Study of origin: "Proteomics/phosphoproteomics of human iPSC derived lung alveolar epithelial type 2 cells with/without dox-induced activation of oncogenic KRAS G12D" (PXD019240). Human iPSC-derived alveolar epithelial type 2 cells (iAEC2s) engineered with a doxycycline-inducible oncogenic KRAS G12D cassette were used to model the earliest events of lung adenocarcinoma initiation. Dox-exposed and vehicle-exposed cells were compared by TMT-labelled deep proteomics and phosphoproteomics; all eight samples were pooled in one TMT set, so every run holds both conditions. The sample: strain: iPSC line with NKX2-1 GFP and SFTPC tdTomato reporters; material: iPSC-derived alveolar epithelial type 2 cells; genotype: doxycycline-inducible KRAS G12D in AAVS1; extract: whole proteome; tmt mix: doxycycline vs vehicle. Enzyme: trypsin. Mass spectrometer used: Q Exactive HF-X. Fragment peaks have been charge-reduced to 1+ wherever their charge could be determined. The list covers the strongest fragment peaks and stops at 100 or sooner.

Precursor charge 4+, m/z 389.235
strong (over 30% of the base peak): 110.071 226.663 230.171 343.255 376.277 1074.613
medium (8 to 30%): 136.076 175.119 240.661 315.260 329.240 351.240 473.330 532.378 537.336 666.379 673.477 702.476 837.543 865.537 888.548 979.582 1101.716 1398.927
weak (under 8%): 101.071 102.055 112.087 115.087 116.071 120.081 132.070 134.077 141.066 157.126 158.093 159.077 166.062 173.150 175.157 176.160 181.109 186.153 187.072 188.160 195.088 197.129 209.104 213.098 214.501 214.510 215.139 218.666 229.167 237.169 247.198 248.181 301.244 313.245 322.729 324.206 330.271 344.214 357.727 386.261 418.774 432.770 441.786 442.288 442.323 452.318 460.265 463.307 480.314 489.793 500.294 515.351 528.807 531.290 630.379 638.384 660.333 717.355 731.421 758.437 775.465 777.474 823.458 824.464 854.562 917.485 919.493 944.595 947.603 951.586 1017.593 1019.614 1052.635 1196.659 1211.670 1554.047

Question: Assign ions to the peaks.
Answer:
376.277  y1+ +K[TMT6plex]
532.378  y2+ +R
324.206  y3++ +D
775.465  y4+ +Q
888.548  y5+ +L
1017.593  y6+ +E
1074.613  y7+ +G
1211.670  y8+ +H
343.255  b1+ +[TMT6plex]-L
480.314  b2+ +H
240.661  b2++
537.336  b3+ +G
666.379  b4+ +E
515.351  y2-NH3+
630.379  y3-NH3+
758.437  y4-NH3+
500.294  y6-H2O++
528.807  y7-H2O++
315.260  a1+
452.318  a2+
638.384  a4+
101.071  imm(Q)
102.055  imm(E)
110.071  imm(H)
112.087  imm(R-NH3)
230.171  cleaved tag

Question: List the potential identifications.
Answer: [TMT6plex]-LHGELQDRK[TMT6plex]
Confidence in the match: firm

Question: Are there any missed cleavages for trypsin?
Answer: 1 skipped, after R8.